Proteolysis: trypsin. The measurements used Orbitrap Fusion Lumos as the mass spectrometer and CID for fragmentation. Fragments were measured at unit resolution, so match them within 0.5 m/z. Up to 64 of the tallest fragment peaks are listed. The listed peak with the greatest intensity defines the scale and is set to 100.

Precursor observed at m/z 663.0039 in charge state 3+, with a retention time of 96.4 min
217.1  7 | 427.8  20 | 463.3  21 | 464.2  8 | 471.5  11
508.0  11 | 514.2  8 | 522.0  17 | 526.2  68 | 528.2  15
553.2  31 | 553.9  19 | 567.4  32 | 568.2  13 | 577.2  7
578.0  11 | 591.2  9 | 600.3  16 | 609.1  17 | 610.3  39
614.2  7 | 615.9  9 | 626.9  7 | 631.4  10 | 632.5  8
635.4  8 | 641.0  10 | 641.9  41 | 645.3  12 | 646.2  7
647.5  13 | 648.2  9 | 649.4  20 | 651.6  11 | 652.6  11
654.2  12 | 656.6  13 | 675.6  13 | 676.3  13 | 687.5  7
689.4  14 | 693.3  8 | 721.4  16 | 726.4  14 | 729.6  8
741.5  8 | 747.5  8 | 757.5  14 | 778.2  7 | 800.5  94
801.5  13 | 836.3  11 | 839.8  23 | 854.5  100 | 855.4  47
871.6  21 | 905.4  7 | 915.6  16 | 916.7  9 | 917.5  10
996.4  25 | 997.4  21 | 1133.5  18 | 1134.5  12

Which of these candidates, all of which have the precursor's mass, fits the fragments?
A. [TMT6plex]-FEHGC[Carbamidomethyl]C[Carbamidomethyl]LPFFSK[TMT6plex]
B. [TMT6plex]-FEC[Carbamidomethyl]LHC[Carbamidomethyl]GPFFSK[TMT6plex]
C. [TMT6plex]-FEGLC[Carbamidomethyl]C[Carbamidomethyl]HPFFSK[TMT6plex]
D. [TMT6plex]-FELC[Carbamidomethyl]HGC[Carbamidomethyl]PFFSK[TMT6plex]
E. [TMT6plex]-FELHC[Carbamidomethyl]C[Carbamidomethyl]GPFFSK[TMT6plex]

C.

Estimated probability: 0.99
Explained peaks: 463.3 = y2, 610.3 = y3, 757.5 = y4, 854.5 = y5, 427.8 = y5++, 741.5 = y10++, 676.3 = b4, 836.3 = b5, 996.4 = b6, 1133.5 = b7, 567.4 = b7++, 615.9 = b8++, 689.4 = b9++, 464.2 = y2 13C, 855.4 = y5 13C, 1134.5 = b7 13C